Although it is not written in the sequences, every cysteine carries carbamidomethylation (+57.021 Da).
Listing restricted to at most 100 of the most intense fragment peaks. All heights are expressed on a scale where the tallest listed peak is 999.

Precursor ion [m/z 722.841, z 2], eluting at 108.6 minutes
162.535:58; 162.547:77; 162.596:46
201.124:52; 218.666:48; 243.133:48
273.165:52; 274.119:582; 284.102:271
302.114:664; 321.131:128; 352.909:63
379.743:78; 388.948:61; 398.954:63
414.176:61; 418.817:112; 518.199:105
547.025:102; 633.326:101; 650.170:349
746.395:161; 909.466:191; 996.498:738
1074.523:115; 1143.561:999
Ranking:
  DWFSYLEKNDK (99%)
PTMs: none
Elemental formula: C67H93N15O21
Calculated monoisotopic mass: 1443.6670 Da
Cleavages seen: 5 of 10
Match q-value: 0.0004
Fragment matches: 1143.561 is y9, 996.498 is y8, 302.114 is b2, 274.119 is a2, 284.102 is b2-H2O, 909.466 is y7, 746.395 is y6, 518.199 is b4-H2O, 633.326 is y5, 243.133 is int(LE)

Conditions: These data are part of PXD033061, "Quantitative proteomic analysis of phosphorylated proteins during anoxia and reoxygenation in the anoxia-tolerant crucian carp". The sample analysed here came from Carassius carassius. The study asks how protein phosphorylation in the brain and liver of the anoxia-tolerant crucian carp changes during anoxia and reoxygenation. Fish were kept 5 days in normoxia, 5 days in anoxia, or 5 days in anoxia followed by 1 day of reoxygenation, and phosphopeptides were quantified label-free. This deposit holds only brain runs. Recorded for this sample: material: brain; extract: phosphopeptides (TiO2 enrichment). Peptides were generated by digestion with trypsin. MS instrument: Q Exactive.